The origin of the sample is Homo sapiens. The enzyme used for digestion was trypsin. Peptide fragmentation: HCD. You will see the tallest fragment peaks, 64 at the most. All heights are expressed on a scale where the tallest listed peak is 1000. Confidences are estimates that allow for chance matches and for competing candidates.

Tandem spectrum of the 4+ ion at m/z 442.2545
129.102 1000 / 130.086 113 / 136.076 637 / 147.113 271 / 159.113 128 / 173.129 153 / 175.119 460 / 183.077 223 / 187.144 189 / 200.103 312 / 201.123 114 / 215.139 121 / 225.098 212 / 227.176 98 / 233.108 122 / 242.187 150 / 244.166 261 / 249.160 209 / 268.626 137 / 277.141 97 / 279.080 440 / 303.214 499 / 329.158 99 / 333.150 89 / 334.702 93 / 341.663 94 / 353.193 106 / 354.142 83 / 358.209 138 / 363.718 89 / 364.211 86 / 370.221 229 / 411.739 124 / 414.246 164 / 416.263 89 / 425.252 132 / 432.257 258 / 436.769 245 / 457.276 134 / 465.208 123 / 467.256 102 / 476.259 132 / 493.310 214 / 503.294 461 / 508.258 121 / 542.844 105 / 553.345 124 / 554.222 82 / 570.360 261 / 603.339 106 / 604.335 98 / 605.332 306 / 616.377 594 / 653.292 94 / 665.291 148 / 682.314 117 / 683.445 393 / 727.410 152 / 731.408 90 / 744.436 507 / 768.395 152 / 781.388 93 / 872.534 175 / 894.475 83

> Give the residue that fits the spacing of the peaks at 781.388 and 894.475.
Measured gap 113.087 versus residue mass 113.084: a match to leucine or isoleucine (L/I).

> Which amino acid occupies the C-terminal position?
Arginine, R.

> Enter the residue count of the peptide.
It has 15 residues.

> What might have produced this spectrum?
1. KSHEAEVLKQLAEKR (0.99)

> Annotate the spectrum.
y5 at 616.38, y6 at 744.44, y2 at 303.21, y4 at 503.29, y1 at 175.12, y3 at 432.26, y7^2 at 436.77, y8^2 at 493.31, int SH at 225.10, y7 at 872.53, y3-18 at 414.25, y6-17 at 727.41, int LK at 242.19, b6-17 at 665.29, b5-17^2 at 268.63, b4-17 at 465.21, b4-17^2 at 233.11, b6 at 682.31, b3 at 353.19, y9^2 at 542.84, b5^2 at 277.14, b6^2 at 341.66, b7 at 781.39, y6-18^2 at 363.72, b6-17^2 at 333.15, y6-17^2 at 364.21, b8 at 894.48, int SHE at 354.14

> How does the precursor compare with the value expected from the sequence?
The calculated m/z equals 442.2534; accordingly, the error equals +2.4 ppm.